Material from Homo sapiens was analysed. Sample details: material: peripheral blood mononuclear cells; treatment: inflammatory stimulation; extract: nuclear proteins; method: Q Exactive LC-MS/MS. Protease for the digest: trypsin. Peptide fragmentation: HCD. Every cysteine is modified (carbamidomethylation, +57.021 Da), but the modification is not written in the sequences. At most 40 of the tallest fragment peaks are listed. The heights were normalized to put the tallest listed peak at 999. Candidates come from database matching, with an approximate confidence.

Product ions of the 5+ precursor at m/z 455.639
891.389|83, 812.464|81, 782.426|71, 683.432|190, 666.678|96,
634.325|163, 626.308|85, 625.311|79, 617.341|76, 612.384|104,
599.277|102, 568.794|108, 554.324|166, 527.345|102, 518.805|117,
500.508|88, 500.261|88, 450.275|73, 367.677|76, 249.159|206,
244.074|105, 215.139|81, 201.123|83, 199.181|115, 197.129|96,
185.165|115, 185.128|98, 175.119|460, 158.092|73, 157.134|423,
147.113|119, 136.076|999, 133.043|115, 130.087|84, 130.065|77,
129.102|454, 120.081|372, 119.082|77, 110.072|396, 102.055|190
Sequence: IYPSREEYEAHQDRVLIR (confidence 90%)
Mods: none
Monoisotopic mass: 2273.1553 Da
Protein: E3 ubiquitin-protein ligase RING1 (RING1, Q06587)
Protein positions: 110-127
Order taken from the database: I1-Y2, S4-R5, E6-E9, Q12-I17
Identified fragments:
891.389|83 = unknown, 812.464|81 = unknown, 782.426|71 = unknown, 683.432|190 = unknown, 666.678|96 = y16^3,
634.325|163 = y15^3, 626.308|85 = unknown, 625.311|79 = unknown, 617.341|76 = b5, 612.384|104 = unknown,
599.277|102 = PSREE internal, 568.794|108 = unknown, 554.324|166 = y9^2, 527.345|102 = unknown, 518.805|117 = y8^2,
500.508|88 = unknown, 500.261|88 = unknown, 450.275|73 = y7^2, 367.677|76 = unknown, 249.159|206 = a2,
244.074|105 = unknown, 215.139|81 = unknown, 201.123|83 = unknown, 199.181|115 = unknown, 197.129|96 = unknown,
185.165|115 = unknown, 185.128|98 = unknown, 175.119|460 = y1, 158.092|73 = y1-NH3, 157.134|423 = unknown,
147.113|119 = unknown, 136.076|999 = immonium Y, 133.043|115 = unknown, 130.087|84 = unknown, 130.065|77 = unknown,
129.102|454 = unknown, 120.081|372 = unknown, 119.082|77 = unknown, 110.072|396 = immonium H, 102.055|190 = immonium E